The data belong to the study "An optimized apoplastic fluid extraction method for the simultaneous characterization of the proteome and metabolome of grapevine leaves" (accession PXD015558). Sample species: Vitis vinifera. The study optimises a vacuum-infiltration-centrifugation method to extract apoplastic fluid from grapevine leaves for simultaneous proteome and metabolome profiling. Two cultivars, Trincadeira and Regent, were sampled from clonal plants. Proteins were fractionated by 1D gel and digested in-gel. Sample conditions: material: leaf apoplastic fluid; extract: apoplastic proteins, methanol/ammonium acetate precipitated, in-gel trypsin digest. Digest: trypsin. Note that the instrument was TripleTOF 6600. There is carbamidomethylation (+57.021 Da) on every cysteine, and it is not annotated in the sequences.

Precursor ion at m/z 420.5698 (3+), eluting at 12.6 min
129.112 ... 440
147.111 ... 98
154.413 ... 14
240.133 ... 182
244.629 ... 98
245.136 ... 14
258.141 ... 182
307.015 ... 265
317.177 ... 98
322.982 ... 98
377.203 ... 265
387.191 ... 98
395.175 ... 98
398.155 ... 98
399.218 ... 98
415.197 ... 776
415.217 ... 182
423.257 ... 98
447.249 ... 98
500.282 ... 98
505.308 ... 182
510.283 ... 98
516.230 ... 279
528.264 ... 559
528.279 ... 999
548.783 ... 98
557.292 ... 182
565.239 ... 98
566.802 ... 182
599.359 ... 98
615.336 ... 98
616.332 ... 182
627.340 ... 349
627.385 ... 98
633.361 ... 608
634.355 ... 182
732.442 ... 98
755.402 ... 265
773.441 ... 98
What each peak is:
  147.111 y1 +K
  377.203 y3 +TE
  505.308 y4 +K
  633.361 y5 +Q
  317.177 y5++
  732.442 y6 +V
  423.257 y7++ +L
  415.197 b3 +REE
  528.279 b4 +L
  627.340 b5 +V
  755.402 b6 +Q
  557.292 b9++ +KTE
  258.141 y2-H2O
  615.336 y5-H2O
  616.332 y5-NH3
  398.155 b3-NH3
  510.283 b4-H2O
  548.783 b9-NH3++
  129.112 a1
  387.191 a3
  500.282 a4
  599.359 a5
  634.355 y5 M+1
Top hit: REELVQKTEK
Confidence in the match: 0.99
Next best: none close
Mods: none
Molecular formula: C53H94N16O19
Bond coverage: 6 of 9
Neutral mass: 1258.688 Da